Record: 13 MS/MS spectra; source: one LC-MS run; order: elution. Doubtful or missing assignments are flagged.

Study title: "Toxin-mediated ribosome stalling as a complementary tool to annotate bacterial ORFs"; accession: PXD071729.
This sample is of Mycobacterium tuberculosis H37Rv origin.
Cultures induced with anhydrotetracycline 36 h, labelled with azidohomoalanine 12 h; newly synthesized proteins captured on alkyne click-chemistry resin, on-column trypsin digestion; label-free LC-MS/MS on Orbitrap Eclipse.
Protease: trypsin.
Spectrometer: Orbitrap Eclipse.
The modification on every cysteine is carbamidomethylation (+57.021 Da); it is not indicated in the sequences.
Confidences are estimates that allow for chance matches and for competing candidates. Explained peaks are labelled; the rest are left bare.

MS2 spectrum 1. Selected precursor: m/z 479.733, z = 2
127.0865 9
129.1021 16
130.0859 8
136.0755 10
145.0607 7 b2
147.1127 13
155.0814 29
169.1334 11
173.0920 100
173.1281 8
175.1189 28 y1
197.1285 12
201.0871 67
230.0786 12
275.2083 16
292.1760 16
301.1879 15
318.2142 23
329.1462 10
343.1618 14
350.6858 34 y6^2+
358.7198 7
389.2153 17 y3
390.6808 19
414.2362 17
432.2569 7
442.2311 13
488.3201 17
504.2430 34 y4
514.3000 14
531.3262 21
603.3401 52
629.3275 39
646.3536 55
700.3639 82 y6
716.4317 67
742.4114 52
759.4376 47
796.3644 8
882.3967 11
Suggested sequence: SGNPVDVDR
Conf.: 99%
Elemental formula: C38H63N13O16
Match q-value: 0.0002
Organism: Mycobacterium tuberculosis

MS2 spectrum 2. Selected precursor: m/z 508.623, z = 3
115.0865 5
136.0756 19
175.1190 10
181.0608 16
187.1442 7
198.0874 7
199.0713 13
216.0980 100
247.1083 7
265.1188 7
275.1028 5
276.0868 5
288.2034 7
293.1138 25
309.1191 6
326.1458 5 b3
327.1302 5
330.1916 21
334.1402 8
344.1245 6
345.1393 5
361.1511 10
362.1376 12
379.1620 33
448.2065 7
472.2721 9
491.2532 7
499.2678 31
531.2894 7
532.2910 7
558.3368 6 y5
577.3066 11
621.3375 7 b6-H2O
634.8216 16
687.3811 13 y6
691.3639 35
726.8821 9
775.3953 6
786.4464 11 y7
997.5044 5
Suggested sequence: TSHITVVVESRPAK
Conf.: 90%
Elemental formula: C66H114N20O21
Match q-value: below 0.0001
Organism: Mycobacterium tuberculosis

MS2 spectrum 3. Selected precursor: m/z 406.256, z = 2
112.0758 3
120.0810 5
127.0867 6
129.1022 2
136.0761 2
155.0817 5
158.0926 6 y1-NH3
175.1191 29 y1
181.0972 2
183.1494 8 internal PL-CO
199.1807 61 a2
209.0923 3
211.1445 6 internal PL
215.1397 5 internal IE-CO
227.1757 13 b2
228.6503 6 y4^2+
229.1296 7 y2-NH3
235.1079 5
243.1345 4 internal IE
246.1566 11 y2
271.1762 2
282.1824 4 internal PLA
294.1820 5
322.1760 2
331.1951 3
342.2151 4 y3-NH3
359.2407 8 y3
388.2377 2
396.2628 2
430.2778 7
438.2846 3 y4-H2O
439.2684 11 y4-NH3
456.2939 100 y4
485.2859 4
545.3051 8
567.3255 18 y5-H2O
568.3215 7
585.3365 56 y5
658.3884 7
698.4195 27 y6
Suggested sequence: IIEPLAR
Conf.: 95%
Elemental formula: C37H66N10O10
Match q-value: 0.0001
Organism: Mycobacterium tuberculosis

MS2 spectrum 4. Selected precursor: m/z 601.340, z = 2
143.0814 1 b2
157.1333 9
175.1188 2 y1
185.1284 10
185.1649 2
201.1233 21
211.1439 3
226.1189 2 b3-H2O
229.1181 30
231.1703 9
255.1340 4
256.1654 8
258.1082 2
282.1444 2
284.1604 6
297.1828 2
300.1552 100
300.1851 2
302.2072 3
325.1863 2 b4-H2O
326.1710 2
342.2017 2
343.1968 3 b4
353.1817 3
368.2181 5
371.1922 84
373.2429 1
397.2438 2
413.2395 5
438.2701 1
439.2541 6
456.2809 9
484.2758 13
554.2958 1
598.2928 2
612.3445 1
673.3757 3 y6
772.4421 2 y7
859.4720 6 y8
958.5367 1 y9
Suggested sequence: AATVSVAAWGIR
Conf.: 90%
Elemental formula: C54H88N16O15
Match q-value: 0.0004
Organism: Mycobacterium tuberculosis

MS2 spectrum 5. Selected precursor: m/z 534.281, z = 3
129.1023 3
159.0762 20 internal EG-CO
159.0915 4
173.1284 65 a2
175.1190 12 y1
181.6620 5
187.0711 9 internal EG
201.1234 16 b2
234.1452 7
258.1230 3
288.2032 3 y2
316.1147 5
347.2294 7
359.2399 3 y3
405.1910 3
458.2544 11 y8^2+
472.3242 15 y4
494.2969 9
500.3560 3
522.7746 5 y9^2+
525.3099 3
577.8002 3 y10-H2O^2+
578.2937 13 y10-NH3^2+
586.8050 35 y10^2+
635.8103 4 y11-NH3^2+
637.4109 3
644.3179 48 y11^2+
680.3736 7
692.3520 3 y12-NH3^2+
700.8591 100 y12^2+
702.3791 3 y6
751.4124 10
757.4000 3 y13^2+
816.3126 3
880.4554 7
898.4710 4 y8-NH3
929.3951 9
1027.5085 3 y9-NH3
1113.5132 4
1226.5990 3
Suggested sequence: SLLDQEGRDDLALR
Conf.: 99%
Elemental formula: C66H113N21O25
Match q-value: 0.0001
Organism: Mycobacterium tuberculosis

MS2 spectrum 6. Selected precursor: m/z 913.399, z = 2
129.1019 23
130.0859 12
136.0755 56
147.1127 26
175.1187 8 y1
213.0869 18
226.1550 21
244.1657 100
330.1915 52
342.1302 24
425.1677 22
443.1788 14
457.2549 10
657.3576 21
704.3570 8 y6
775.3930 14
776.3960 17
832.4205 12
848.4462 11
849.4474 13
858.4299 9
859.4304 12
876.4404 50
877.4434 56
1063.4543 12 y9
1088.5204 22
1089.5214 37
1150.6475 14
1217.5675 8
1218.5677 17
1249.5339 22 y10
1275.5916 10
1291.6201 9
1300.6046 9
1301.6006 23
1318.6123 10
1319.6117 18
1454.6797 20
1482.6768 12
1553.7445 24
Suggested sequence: ASGDFVWDEDESEALR
Conf.: 90%
Elemental formula: C78H112N20O31
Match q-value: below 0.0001
Organism: Mycobacterium tuberculosis

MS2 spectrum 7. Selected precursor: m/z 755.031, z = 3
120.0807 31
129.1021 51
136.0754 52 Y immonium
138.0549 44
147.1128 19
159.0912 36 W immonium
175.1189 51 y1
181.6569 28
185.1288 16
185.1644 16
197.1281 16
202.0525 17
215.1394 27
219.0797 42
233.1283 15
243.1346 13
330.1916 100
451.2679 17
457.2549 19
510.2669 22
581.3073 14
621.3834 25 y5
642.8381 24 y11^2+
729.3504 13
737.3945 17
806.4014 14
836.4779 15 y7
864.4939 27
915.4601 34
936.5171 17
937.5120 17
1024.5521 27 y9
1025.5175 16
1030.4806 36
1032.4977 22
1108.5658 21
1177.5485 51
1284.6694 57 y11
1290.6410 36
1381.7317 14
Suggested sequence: YDWTINGEPYSTTNPLHVR
Conf.: 90%
Elemental formula: C102H147N27O32
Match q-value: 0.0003
Organism: Mycobacterium tuberculosis
Further peaks fit a co-eluting peptide: AM[Oxidation]IFDSVYDIYR, 2+, precursor 754.86. Ions: 219.0797 is b2 | 451.2679 is y3 | 915.4601 is y7 | 1030.4806 is y8 | 1177.5485 is y9 | 1290.6410 is y10

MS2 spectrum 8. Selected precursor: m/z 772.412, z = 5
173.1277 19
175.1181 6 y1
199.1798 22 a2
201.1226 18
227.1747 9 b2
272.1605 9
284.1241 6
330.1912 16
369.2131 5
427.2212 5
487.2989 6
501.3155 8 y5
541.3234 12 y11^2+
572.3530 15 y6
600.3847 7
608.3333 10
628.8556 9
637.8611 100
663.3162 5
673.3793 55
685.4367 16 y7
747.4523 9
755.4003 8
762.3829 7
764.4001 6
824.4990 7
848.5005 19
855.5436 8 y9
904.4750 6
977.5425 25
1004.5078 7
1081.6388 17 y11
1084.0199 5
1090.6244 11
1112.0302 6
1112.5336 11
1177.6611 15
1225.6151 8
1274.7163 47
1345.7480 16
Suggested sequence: LITDGDVAGAISACRPHSGTDLLAGIGGTPEGIIAAAAIR
Conf.: 60%

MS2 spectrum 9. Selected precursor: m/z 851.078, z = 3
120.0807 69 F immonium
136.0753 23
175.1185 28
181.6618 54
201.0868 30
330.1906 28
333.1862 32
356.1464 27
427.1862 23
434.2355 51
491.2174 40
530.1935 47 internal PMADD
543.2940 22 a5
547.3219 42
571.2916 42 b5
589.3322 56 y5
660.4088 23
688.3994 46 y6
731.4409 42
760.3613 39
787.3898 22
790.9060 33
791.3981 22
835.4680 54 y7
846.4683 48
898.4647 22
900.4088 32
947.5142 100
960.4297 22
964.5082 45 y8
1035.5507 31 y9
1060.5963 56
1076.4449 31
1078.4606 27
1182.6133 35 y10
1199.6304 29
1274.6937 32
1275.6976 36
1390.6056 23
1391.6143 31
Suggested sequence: WVEGVPMADDPTAFAEFVTAERL
Conf.: 90%
Elemental formula: C116H171N27O36S
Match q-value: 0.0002
Organism: Mycobacterium tuberculosis

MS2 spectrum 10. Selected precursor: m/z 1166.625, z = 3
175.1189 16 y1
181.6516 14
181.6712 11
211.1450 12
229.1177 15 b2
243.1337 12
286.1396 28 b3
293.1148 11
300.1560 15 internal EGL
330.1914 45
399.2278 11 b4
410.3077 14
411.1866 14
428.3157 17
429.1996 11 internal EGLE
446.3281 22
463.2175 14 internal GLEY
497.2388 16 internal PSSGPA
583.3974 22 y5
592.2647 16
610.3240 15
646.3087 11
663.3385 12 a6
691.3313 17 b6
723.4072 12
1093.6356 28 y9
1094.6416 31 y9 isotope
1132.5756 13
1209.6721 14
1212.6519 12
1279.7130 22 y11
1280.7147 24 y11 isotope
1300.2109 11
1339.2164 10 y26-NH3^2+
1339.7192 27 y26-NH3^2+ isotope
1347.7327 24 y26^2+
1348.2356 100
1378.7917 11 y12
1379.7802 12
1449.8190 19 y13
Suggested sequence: VEGLEYIPSSGPAILASNHLAVADSFYLPLVVR
Conf.: 90%
Elemental formula: C162H253N39O47
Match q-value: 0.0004
Organism: Mycobacterium tuberculosis

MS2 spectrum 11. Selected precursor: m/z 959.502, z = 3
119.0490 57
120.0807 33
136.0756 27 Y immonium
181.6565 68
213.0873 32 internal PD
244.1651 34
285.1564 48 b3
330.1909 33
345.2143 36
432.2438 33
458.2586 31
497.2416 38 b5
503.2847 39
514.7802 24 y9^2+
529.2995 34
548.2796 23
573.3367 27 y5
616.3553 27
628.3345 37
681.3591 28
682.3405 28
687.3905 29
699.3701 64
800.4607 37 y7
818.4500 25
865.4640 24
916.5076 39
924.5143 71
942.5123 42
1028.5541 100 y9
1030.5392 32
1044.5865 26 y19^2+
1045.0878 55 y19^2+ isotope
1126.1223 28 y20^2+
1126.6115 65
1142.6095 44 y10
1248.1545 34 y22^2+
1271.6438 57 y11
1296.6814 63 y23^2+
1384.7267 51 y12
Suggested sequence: LGNPDEYGALVLHIIENPMLNGEVIR
Conf.: 90%
Elemental formula: C128H206N34O39S
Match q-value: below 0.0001
Organism: Mycobacterium tuberculosis

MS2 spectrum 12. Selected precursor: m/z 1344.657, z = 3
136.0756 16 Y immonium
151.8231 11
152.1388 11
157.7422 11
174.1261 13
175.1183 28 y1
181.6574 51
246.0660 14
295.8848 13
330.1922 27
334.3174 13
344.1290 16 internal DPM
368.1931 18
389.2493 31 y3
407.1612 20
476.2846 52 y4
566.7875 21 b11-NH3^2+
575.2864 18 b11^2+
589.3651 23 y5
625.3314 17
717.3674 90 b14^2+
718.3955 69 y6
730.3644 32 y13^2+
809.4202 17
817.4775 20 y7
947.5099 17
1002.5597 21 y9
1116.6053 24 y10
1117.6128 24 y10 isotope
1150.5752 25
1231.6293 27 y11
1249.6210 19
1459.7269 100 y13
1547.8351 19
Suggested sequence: NAHPM[Oxidation]PVLSSVVNALSAYYQDALDPMDNGQVELSTIR
Conf.: 90%
Elemental formula: C174H275N47O59S2
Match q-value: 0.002
Organism: Mycobacterium tuberculosis

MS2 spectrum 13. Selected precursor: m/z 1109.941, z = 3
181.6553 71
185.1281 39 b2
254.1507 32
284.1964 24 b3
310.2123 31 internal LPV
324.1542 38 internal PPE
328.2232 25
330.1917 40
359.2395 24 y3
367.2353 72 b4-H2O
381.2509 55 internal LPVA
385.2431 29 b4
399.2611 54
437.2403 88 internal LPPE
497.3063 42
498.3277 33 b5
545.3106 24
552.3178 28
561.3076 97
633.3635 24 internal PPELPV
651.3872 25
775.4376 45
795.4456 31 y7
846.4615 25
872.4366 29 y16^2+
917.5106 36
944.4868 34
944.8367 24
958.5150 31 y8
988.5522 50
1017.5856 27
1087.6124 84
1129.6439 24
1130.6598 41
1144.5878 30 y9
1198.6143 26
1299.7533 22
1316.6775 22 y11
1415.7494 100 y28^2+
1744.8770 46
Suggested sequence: LAVTLPPELPVAAAAAVPTASATAWYALHDLAR
Conf.: 90%
Elemental formula: C154H243N39O43
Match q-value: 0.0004
Organism: Mycobacterium tuberculosis